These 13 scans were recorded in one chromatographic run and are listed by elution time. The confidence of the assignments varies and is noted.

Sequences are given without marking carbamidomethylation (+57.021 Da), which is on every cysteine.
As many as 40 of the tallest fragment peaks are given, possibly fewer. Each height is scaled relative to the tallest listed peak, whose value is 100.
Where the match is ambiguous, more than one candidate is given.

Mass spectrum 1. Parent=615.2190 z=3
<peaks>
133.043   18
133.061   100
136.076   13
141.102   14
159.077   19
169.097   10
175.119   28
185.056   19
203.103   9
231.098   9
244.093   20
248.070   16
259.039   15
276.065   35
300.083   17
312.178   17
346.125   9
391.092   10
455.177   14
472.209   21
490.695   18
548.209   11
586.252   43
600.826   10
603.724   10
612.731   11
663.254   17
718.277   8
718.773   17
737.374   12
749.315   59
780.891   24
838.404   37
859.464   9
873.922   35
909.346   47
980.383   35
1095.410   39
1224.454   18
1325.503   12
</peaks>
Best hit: not identified

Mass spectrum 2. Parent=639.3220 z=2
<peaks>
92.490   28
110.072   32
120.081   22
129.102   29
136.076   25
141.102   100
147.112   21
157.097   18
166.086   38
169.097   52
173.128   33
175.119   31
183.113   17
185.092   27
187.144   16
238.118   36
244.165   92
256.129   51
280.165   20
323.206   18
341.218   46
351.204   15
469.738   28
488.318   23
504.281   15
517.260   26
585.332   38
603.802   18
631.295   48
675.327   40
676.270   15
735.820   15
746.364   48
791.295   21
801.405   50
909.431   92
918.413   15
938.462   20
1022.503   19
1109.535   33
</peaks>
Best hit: unknown

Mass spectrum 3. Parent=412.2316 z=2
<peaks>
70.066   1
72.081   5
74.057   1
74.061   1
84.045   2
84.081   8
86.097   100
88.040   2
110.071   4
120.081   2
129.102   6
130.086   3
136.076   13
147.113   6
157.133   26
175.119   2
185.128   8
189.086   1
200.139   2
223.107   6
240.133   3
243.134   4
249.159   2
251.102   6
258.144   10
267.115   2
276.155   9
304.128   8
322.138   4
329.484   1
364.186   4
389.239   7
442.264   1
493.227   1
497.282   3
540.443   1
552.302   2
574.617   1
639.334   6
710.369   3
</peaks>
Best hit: LASYLEK, probability 95%
Fragment matches: [(86.097, "imm L/I"), (157.133, "a2"), (136.076, "imm Y"), (258.144, "y2-18"), (276.155, "y2"), (185.128, "b2"), (304.128, "internal-ASY-18"), (84.081, "imm K-17"), (389.239, "y3"), (223.107, "internal-SY-28"), (147.113, "y1"), (251.102, "internal-SY"), (639.334, "y5"), (129.102, "y1-18"), (322.138, "internal-ASY"), (364.186, "internal-SYL"), (243.134, "internal-LE"), (710.369, "y6"), (130.086, "y1-17"), (84.045, "imm E-18"), (552.302, "y4"), (493.227, "internal-SYLE")]

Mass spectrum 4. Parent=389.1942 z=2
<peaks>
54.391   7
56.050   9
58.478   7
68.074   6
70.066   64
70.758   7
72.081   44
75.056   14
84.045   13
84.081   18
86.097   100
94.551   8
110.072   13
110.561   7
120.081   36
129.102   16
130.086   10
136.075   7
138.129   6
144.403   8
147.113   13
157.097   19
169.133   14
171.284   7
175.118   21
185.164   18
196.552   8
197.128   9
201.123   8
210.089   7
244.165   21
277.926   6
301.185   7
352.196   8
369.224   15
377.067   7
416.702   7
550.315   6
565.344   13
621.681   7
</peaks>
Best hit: unknown

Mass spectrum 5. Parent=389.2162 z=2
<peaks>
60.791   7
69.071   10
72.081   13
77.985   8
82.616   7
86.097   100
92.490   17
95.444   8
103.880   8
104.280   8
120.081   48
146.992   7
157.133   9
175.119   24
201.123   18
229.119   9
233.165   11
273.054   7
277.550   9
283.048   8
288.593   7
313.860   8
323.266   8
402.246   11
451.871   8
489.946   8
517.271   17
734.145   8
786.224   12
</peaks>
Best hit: no reliable match

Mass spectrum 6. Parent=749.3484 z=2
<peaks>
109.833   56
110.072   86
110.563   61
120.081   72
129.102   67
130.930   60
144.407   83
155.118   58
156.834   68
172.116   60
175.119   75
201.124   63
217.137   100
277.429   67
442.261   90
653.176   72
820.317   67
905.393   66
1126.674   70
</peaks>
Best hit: unassigned

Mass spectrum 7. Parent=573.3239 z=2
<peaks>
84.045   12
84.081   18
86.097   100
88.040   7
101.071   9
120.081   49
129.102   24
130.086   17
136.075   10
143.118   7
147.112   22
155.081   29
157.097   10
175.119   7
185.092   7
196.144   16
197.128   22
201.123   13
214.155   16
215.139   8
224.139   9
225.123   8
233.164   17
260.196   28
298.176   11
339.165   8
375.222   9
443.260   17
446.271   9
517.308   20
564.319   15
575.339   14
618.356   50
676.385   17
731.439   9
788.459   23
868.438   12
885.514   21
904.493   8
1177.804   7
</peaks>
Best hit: QLDLTTVDLK, probability 98%
Fragment matches: [(86.097, "imm L/I"), (260.196, "y2"), (129.102, "y1-18"), (147.112, "y1"), (197.128, "internal-LT-18"), (84.081, "imm K-17"), (676.385, "y6"), (130.086, "y1-17"), (214.155, "a2"), (564.319, "parent-18(2+)"), (575.339, "y5"), (201.123, "internal-TV"), (868.438, "b8-18"), (84.045, "imm Q-17"), (375.222, "y3"), (224.139, "b2-18"), (101.071, "a1"), (339.165, "b3-18"), (904.493, "y8"), (225.123, "b2-17"), (215.139, "internal-LT"), (88.040, "imm D")]

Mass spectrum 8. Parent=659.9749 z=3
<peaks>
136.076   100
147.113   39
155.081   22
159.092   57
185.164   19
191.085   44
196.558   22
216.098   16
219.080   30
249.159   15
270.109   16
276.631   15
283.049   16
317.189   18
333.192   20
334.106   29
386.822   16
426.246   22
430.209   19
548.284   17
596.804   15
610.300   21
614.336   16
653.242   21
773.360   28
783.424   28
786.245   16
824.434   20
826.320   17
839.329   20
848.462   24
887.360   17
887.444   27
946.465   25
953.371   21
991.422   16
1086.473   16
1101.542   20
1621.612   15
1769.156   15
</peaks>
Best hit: unknown

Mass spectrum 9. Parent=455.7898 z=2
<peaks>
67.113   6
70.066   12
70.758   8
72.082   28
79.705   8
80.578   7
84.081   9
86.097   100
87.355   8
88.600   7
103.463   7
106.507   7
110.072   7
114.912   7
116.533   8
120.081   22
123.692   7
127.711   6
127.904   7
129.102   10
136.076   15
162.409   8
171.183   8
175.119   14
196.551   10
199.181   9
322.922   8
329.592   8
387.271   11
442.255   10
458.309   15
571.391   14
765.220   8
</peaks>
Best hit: EPILAVLR, probability 85%
Fragment matches: [(86.097, "imm L/I"), (72.082, "imm V"), (458.309, "y4"), (571.391, "y5"), (175.119, "y1"), (70.066, "imm P"), (387.271, "y3")]

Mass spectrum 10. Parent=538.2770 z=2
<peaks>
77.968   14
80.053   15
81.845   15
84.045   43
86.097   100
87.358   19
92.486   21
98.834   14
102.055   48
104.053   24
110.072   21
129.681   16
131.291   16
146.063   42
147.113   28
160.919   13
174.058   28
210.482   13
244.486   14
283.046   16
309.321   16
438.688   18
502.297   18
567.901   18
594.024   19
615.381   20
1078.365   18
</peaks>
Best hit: unidentified

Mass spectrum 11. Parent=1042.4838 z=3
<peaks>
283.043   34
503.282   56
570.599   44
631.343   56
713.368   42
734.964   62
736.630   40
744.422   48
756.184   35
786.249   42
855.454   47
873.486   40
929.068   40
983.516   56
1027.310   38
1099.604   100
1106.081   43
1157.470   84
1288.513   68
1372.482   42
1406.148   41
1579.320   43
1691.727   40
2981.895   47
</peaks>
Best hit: not identified

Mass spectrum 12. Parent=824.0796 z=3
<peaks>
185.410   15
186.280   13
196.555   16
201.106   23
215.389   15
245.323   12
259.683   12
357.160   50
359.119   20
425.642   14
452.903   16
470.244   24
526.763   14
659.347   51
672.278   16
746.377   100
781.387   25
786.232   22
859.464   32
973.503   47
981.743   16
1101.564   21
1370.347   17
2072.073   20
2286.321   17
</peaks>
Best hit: not identified

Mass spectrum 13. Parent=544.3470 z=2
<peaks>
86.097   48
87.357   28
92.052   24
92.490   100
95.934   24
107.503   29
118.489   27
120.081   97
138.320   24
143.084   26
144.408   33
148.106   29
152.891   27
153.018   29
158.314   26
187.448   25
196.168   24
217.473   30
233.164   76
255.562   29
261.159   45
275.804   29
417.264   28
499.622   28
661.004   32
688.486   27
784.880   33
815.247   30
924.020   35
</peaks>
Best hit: none found

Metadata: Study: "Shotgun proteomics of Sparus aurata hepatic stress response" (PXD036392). Sample origin: Sparus aurata. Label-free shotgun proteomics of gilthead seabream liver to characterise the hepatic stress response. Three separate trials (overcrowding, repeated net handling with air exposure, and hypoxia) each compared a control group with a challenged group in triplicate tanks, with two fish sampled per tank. The peptides come from proteins digested with trypsin. Instrument | Q Exactive.